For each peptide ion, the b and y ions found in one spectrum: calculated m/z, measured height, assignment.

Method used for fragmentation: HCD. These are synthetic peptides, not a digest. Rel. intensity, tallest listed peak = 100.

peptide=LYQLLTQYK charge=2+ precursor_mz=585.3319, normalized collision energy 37
539.282|100.0 "y4",
310.176|98.0 "y2",
652.366|59.0 "y5",
405.213|53.0 "b3",
765.451|51.0 "y6",
277.155|45.0 "b2",
147.113|28.0 "y1",
893.509|22.0 "y7",
1056.572|8.0 "y8",
518.297|6.0 "b4",
326.687|3.0 "y5 2+",
270.145|1.0 "y4 2+"

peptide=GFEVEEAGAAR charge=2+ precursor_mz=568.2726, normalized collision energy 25
703.337|100.0 "y7",
802.405|62.0 "y8",
334.140|56.0 "b3",
574.294|45.0 "y6",
205.097|43.0 "b2",
374.215|36.0 "y4",
445.252|31.0 "y5",
931.448|28.0 "y9",
433.208|17.0 "b4",
466.228|10.0 "y9 2+",
562.251|8.0 "b5",
246.156|7.0 "y2",
317.193|5.0 "y3",
691.293|5.0 "b6",
762.330|5.0 "b7",
175.119|4.0 "y1",
352.172|2.0 "y7 2+",
401.706|2.0 "y8 2+",
890.389|2.0 "b9",
539.762|1.0 "y10 2+",
961.426|1.0 "b10"

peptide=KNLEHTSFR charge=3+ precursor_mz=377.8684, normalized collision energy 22
502.251|100.0 "y8 2+",
510.267|69.2 "y4",
409.219|42.3 "y3",
445.230|30.8 "y7 2+",
311.669|26.9 "b5 2+",
324.167|19.2 "y5 2+",
485.272|11.5 "b4",
647.326|11.5 "y5",
255.637|7.7 "y4 2+",
322.187|7.7 "y2",
362.193|7.7 "b6 2+",
388.688|7.7 "y6 2+",
622.331|7.7 "b5",
776.369|7.7 "y6",
175.119|3.8 "y1"

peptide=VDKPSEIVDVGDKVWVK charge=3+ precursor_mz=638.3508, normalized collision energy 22
785.927|100.0 "y14 2+",
465.774|41.0 "y8 2+",
983.504|13.0 "b9",
849.975|12.0 "y15 2+",
831.472|11.0 "y7",
147.113|10.0 "y1",
343.198|9.0 "b3",
492.256|9.0 "b9 2+",
769.409|9.0 "b7",
215.103|8.0 "b2",
883.970|8.0 "b16 2+",
330.216|7.0 "y5 2+",
523.287|6.0 "y9 2+",
1045.568|6.0 "y9",
907.488|5.0 "y16 2+",
416.240|4.0 "y7 2+",
572.822|4.0 "y10 2+",
629.364|4.0 "y11 2+",
656.325|4.0 "b6",
834.436|4.0 "b15 2+",
246.181|3.0 "y2",
432.261|3.0 "y3",
659.424|3.0 "y5",
737.401|3.0 "y13 2+",
741.396|3.0 "b14 2+",
930.541|3.0 "y8",
385.208|2.0 "b7 2+",
434.742|2.0 "b8 2+",
531.329|2.0 "y4",
541.790|2.0 "b10 2+",
774.451|2.0 "y6",
868.477|2.0 "b8",
1082.573|2.0 "b10",
1254.621|2.0 "b12",
693.885|1.0 "y12 2+",
1144.636|1.0 "y10"

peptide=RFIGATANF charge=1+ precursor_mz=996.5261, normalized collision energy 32
831.447|100.0 "b8",
717.404|37.0 "b7",
280.129|30.0 "y2",
545.319|19.0 "b5",
304.177|16.0 "b2",
417.261|14.0 "b3",
646.367|14.0 "b6",
474.282|12.0 "b4",
840.425|12.0 "y8"

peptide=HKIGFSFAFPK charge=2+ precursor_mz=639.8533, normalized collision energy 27
1013.545|100.0 "y9",
244.166|73.0 "y2",
266.161|63.0 "b2",
1035.541|45.0 "b9",
900.461|38.0 "y8",
571.324|36.0 "y10 2+",
379.245|22.0 "b3",
1141.641|13.0 "y10",
888.473|11.0 "b8",
391.234|10.0 "y3",
147.113|5.0 "y1",
583.335|5.0 "b5",
696.372|5.0 "y6",
518.274|4.0 "b9 2+",
843.440|4.0 "y7",
462.271|3.0 "y4",
566.801|3.0 "b10 2+",
817.436|3.0 "b7",
436.267|2.0 "b4",
444.740|2.0 "b8 2+",
609.340|2.0 "y5",
670.367|2.0 "b6"

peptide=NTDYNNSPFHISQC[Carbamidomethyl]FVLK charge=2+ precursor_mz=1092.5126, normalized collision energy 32
881.455|100.0 "y7",
260.197|92.0 "y2",
216.098|80.0 "b2",
1375.719|80.0 "y11",
147.113|58.0 "y1",
331.125|49.0 "b3",
994.539|39.0 "y8",
1131.598|39.0 "y9",
359.265|36.0 "y3",
1190.486|32.0 "b10",
666.364|29.0 "y5",
1462.751|28.0 "y12",
927.454|27.0 "y15 2+",
1303.570|27.0 "b11",
984.967|23.0 "y16 2+",
506.334|22.0 "y4",
809.306|21.0 "b7",
845.922|20.0 "y14 2+",
494.188|18.0 "b4",
688.363|18.0 "y11 2+",
1825.760|18.0 "b15",
794.423|13.0 "y6",
731.879|12.0 "y12 2+",
1576.794|12.0 "y13",
1390.602|11.0 "b12"

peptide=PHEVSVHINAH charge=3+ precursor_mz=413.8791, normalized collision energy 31
156.077|100.0 "y1",
235.119|69.0 "b2",
454.241|52.0 "y4",
296.154|44.0 "y5 2+",
341.157|36.0 "y3",
571.789|35.0 "y10 2+",
591.300|31.0 "y5",
227.114|24.0 "y2",
777.400|22.0 "y7",
389.204|18.0 "y7 2+",
393.698|16.0 "b7 2+",
507.262|14.0 "b9 2+",
550.262|14.0 "b5",
438.738|13.0 "y8 2+",
649.330|11.0 "b6",
345.688|10.0 "y6 2+",
503.259|10.0 "y9 2+",
876.469|7.0 "y8",
463.230|6.0 "b4",
786.389|5.0 "b7",
450.240|4.0 "b8 2+",
542.780|4.0 "b10 2+",
1005.511|4.0 "y9"

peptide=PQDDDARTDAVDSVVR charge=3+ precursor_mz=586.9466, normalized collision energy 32
594.820|100.0 "y11 2+",
767.361|92.0 "y14 2+",
831.390|75.0 "y15 2+",
460.288|26.0 "y4",
226.119|22.0 "b2",
709.847|20.0 "y13 2+",
652.334|17.0 "y12 2+",
571.199|16.0 "b5",
175.119|15.0 "y1",
745.420|13.0 "y7",
575.315|11.0 "y5",
507.710|6.0 "b9 2+",
341.146|5.0 "b3",
650.276|5.0 "b12 2+",
674.383|4.0 "y6",
961.495|4.0 "y9",
456.173|3.0 "b4",
274.187|2.0 "y2",
543.228|2.0 "b10 2+",
559.302|2.0 "y10 2+",
592.763|2.0 "b11 2+",
693.792|2.0 "b13 2+",
860.447|2.0 "y8",
373.256|1.0 "y3",
399.672|1.0 "b7 2+"

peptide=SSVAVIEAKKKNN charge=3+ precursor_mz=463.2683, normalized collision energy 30
557.833|100.0 "y10 2+",
607.367|68.0 "y11 2+",
522.314|37.0 "y9 2+",
472.780|34.0 "y8 2+",
175.071|24.0 "b2",
650.883|16.0 "y12 2+",
831.468|16.0 "y7",
702.426|11.0 "y6",
944.552|10.0 "y8",
133.061|9.0 "y1",
351.716|7.0 "y6 2+",
503.294|7.0 "y4",
247.104|5.0 "y2",
416.238|5.0 "y7 2+",
345.177|4.0 "b4",
375.199|4.0 "y3",
631.389|4.0 "y5",
274.140|3.0 "b3"